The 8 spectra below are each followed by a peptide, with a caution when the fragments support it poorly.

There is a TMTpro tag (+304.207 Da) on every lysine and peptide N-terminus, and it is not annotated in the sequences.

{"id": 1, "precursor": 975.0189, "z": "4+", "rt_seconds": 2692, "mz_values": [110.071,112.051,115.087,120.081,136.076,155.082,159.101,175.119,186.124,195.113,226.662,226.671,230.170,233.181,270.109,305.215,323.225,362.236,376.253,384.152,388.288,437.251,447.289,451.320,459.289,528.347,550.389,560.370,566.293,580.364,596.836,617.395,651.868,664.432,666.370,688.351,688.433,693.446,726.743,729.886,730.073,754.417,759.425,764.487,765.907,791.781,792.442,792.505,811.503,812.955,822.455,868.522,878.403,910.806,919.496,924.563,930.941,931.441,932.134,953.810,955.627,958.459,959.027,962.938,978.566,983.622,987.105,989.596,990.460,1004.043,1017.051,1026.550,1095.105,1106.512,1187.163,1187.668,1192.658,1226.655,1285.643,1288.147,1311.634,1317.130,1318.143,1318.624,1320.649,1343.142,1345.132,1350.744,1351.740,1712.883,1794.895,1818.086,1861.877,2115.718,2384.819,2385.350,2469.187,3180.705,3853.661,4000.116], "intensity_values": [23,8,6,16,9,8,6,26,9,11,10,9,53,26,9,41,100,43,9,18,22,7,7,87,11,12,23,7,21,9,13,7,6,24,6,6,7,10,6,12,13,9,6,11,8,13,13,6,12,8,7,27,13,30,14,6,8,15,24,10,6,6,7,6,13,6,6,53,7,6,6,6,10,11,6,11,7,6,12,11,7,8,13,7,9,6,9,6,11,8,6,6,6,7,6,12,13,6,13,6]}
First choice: GPPPPPGDENREM(ox)DDPSVGPKIPQALEK selected as M+1 (0.85)
Chemical formula: C152[13C]21H278N38[15N]6O54S
Intensity explained: 23%
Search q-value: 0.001
Residues the ladder does not order: P3-D15, P16-K21, P23-Q24
Annotated peaks:
  305.215 tag ion
  362.236 b1
  451.320 y1
  459.289 b2
  528.347 a3
  580.364 y2
  693.446 y3
  764.487 y4
  932.134 b21^3
  962.938 b15^2
  989.596 y6

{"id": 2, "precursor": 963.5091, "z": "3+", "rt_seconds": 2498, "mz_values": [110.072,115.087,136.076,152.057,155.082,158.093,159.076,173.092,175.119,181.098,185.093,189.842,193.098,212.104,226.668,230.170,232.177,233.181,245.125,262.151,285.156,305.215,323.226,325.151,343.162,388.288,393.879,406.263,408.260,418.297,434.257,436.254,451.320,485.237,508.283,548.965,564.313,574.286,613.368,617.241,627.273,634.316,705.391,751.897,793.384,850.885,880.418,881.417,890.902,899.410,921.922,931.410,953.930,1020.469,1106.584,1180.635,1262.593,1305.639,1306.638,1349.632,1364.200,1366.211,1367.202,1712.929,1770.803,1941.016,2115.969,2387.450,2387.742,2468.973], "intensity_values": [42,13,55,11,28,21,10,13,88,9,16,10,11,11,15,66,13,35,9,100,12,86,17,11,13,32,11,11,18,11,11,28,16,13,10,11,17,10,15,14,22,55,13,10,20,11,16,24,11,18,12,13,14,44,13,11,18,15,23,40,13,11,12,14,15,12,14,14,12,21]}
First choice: MQNDSILKSELGNQSPSTSSR selected as M+1 (0.99)
Chemical formula: C107[13C]14H205N31[15N]4O43S
Intensity explained: 41%
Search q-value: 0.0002
Residues the ladder does not order: N3-D4, E10-L11, G12-S15, P16-S19
Annotated peaks:
  158.093 y1-NH3
  175.119 y1
  245.125 y2-NH3
  262.151 y2
  285.156 internal LGN
  305.215 tag ion
  408.260 a1
  436.254 b1
  564.313 b2
  634.316 y6
  793.384 b4
  880.418 b5
  881.417 b5+i
  1020.469 y10
  1106.584 b7
  1262.593 y12
  1349.632 y13

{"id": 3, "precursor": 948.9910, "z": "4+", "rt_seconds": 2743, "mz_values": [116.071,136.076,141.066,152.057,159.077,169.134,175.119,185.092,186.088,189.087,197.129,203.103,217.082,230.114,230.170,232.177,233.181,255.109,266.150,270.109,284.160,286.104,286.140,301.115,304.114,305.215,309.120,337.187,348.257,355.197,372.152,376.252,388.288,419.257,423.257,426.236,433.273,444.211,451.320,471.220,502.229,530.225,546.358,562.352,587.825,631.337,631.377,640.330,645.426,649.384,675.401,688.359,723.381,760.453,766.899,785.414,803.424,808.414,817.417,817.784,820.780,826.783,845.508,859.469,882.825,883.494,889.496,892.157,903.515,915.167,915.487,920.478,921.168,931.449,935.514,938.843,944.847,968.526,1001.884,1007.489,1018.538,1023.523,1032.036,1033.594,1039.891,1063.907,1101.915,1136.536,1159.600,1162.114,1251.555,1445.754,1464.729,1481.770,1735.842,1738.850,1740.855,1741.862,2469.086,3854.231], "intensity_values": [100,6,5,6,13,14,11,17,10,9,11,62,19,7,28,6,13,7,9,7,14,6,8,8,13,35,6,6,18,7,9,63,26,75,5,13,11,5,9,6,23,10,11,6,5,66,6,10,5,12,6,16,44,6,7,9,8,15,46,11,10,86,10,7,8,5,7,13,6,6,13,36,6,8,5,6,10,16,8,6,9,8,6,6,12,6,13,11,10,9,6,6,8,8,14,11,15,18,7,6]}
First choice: APTTVEDRVGDSTPVSEKPVSAAVDANASESP selected as M+1 (0.85); alternatively APTTVEDRVGDSTPVSEKPVSAAVDAN(deam)ASESP (0.10)
Chemical formula: C148[13C]14H265N39[15N]4O60
Intensity explained: 49%
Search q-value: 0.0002
Residues the ladder does not order: P2-T4, V5-E6, V9-D11, P14-V15, S16-E17, P19-V20, V24-D25, A26-E30
Annotated peaks, assuming the first:
  116.071 y1
  185.092 y2-H2O
  203.103 y2
  230.114 internal SAA
  266.150 internal PVS-H2O
  284.160 internal PVS
  286.104 internal DST-H2O
  286.140 internal STP
  301.115 internal DAN
  304.114 internal DST
  305.215 tag ion
  348.257 a1
  355.197 internal PVSA
  372.152 internal DANA
  376.252 b1
  426.236 internal PVSAA
  546.358 a3
  587.825 b8^2
  631.377 internal SEK-H2O
  649.384 internal SEK
  675.401 b4
  723.381 b11^2
  766.899 b12^2
  808.414 b13-H2O^2
  817.417 b13^2
  826.783 b18^3
  845.508 internal PVSEK
  892.157 b20^3
  903.515 b6
  915.487 b15^2
  921.168 b21^3
  944.847 b22^3
  968.526 b23^3
  1018.538 b7
  1023.523 b17^2
  1039.891 b25^3
  1445.754 b11

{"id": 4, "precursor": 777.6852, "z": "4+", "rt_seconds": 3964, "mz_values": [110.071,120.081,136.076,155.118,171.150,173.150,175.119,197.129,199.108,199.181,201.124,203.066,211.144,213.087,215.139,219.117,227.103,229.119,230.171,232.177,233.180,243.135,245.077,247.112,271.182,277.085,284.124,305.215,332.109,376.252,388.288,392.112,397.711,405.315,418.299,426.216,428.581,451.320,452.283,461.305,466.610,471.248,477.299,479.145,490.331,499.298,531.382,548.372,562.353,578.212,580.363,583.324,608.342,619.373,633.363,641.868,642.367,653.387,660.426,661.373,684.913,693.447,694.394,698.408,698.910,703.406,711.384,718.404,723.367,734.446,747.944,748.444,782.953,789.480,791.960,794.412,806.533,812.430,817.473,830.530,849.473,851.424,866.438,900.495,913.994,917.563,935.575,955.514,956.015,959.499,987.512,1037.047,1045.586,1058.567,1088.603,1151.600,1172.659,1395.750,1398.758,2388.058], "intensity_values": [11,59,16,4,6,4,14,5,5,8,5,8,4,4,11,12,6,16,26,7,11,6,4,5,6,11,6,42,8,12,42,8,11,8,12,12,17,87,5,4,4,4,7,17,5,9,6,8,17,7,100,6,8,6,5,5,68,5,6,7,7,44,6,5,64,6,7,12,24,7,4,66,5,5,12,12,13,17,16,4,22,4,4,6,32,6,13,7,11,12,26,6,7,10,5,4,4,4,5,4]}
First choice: ATMDAGKLVSDEM(ox)VVELIEK selected as M+1 (0.99)
Chemical formula: C117[13C]21H235N25[15N]6O43S2
Intensity explained: 59%
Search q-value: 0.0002
Residues the ladder does not order: none
Annotated peaks:
  201.124 internal VE-CO
  203.066 internal SD
  215.139 internal EL-CO
  219.117 internal M(ox)V-CO
  229.119 internal VE
  243.135 internal EL
  245.077 internal DE
  247.112 internal M(ox)V
  277.085 internal EM(ox)
  305.215 tag ion
  332.109 internal SDE
  376.252 b1
  392.112 internal DEM(ox)
  451.320 y1
  477.299 b2
  479.145 internal SDEM(ox)
  490.331 internal GK
  562.353 y2-H2O
  580.363 y2
  608.342 b3
  633.363 b7-H2O^2
  642.367 b7^2
  693.447 y3
  698.910 b8^2
  723.367 b4
  748.444 b9^2
  782.953 b10-H2O^2
  791.960 b10^2
  794.412 b5
  806.533 y4
  849.473 b11^2
  851.424 b6
  913.994 b12^2
  917.563 y5-H2O
  935.575 y5
  987.512 b13^2
  1037.047 b14^2

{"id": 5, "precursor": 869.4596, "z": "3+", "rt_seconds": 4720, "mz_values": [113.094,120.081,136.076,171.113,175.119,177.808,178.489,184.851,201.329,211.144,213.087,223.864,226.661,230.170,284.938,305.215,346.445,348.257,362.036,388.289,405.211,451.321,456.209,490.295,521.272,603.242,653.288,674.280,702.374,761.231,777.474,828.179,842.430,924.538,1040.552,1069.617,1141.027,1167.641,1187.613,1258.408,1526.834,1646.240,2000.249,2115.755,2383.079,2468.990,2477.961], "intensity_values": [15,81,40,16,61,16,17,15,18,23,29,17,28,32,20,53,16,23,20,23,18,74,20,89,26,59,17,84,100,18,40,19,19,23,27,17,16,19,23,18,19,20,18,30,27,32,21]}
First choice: C(triox)M(ox)ALAQLLVEQNFPAIAIHR (0.40)
Annotated peaks:
  120.081 imm F
  175.119 y1
  305.215 tag ion
  456.209 b1
  603.242 b2
  674.280 b3
  777.474 y7
  924.538 y8

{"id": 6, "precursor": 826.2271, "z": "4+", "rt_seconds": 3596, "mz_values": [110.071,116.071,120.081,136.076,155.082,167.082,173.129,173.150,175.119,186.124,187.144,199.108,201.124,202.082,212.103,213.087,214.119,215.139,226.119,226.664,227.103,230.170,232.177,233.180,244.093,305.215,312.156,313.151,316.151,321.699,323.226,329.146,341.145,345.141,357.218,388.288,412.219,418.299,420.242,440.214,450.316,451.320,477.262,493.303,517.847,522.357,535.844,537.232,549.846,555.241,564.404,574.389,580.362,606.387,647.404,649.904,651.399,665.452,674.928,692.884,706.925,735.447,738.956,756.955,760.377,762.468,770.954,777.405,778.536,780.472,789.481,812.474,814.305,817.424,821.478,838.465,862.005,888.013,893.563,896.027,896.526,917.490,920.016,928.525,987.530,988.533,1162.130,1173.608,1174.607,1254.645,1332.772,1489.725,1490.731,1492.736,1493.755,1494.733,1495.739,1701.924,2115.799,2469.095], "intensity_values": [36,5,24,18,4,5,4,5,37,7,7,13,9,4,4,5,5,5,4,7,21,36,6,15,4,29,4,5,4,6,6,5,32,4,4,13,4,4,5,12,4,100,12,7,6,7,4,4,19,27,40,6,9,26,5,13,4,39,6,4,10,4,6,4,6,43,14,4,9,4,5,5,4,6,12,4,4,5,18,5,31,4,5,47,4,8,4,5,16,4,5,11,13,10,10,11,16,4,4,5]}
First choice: M(ox)KTILSNQTVDIPENVDITLK selected as M+1 (0.98)
Chemical formula: C127[13C]21H253N29[15N]6O45S
Intensity explained: 42%
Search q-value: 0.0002
Residues the ladder does not order: M1-T3, V10-D11, P13-V16
Annotated peaks:
  305.215 tag ion
  316.151 internal TVD
  329.146 internal NVD
  341.145 internal PEN
  440.214 internal PENV
  451.320 y1
  493.303 b3^2
  549.846 b4^2
  555.241 internal PENVD
  564.404 y2
  606.387 b5^2
  649.904 b6^2
  665.452 y3
  706.925 b7^2
  770.954 b8^2
  778.536 y4
  812.474 b9-H2O^2
  821.478 b9^2
  862.005 b10-H2O^2
  893.563 y5
  920.016 b11-NH3^2
  928.525 b11^2
  1332.772 y9

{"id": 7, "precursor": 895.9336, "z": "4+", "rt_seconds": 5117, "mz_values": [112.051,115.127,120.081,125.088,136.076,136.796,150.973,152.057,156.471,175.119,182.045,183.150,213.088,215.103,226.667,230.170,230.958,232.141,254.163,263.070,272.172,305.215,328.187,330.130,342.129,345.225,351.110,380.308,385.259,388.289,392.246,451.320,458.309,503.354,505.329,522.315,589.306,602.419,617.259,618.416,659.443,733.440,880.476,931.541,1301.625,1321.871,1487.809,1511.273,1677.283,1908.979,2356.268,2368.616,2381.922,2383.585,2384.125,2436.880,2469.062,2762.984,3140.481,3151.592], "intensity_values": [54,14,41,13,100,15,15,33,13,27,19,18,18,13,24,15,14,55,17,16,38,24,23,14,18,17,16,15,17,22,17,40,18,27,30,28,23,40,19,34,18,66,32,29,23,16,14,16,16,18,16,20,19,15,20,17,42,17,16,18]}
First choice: SLIDM(ox)YSEVLDVLSDYDASYNTQDHLPR selected as M+1 (0.90)
Chemical formula: C150[13C]7H240N36[15N]2O55S
Intensity explained: 33%
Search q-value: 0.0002
Residues the ladder does not order: Y6-D17, A18-D24
Annotated peaks:
  136.076 imm Y
  175.119 y1
  254.163 y2-H2O
  272.172 y2
  305.215 tag ion
  328.187 internal VLD
  385.259 y3
  392.246 b1
  505.329 b2
  522.315 y4
  618.416 b3
  733.440 b4
  880.476 b5
  1301.625 y11

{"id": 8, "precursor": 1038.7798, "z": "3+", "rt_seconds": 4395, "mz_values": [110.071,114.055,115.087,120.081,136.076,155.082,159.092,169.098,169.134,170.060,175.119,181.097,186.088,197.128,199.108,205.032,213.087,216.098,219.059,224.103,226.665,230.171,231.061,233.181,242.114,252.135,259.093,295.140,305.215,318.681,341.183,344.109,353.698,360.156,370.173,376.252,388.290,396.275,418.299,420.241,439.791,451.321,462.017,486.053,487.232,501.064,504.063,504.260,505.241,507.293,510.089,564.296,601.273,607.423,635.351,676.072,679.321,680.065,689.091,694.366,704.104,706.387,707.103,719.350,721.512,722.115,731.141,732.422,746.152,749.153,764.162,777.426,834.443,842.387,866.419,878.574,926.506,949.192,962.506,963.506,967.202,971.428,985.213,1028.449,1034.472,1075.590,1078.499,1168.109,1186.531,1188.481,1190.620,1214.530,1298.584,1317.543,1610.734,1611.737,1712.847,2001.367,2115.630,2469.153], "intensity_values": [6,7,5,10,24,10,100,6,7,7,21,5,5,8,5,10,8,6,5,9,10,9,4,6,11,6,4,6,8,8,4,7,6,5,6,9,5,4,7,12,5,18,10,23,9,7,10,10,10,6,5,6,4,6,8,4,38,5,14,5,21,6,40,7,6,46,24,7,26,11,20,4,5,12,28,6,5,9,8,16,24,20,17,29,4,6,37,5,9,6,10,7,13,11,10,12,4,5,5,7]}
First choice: DGSDYEGWCWPGSAGYPDFTNPTMR selected as M+1 (0.99)
Chemical formula: C132[13C]7H190N32[15N]2O44S2
Intensity explained: 41%
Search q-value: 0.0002
Residues the ladder does not order: G2-S3, P11-A14, G15-Y16, P17-D18, T20-N21, P22-M24
Annotated peaks:
  120.081 imm F
  136.076 imm Y
  159.092 imm W
  175.119 y1
  216.098 internal GSA
  224.103 internal PGS-H2O
  242.114 internal PGS
  305.215 tag ion
  360.156 internal PDF
  370.173 internal PGSAG
  420.241 b1
  487.232 y4-NH3
  504.260 y4
  564.296 b3
  601.273 y5-NH3
  679.321 b4
  719.350 y6
  842.387 b5
  866.419 y7
  971.428 b6
  1028.449 b7
  1078.499 y9
  1186.531 a8
  1214.530 b8
  1298.584 y11
  1317.543 b9
  1610.734 y15
  1611.737 y15+i

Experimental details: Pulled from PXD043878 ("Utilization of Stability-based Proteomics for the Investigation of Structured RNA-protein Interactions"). The sample was prepared from Homo sapiens. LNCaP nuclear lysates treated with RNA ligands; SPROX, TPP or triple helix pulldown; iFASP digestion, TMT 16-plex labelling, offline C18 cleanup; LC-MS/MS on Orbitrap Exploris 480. Sample conditions: strain: LNCaP; material: nuclear lysate. The enzyme used for digestion was trypsin. Peptides were fragmented with HCD and the spectra were recorded on Orbitrap Exploris 480.